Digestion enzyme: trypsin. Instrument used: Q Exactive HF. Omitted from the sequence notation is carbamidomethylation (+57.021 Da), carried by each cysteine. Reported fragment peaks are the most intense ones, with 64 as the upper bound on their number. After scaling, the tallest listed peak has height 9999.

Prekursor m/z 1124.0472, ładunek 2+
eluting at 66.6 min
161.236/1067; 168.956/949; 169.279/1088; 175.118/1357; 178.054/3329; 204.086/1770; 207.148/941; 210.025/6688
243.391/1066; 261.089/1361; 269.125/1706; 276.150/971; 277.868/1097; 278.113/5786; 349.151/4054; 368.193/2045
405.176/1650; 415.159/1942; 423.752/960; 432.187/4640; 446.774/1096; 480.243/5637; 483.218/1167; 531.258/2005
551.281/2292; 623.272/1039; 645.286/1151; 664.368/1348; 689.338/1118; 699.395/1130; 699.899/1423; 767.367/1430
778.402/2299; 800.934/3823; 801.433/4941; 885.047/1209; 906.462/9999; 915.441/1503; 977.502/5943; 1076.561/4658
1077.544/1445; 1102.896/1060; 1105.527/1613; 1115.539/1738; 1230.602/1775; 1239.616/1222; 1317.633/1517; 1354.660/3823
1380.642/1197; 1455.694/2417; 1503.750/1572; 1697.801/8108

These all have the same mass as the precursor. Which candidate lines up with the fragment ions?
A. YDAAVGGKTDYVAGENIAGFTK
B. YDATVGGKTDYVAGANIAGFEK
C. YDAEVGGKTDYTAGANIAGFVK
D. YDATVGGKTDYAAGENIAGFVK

Answer: B

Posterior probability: 99%
Fragment assignments:
276.150: y2
480.243: y4
551.281: y5
664.368: y6
778.402: y7
906.462: y9
977.502: y10
1076.561: y11
1239.616: y12
1354.660: y13
1455.694: y14
261.089: b2-H2O
1380.642: b14-H2O
1115.539: parent-NH3++
405.176: internal AGFE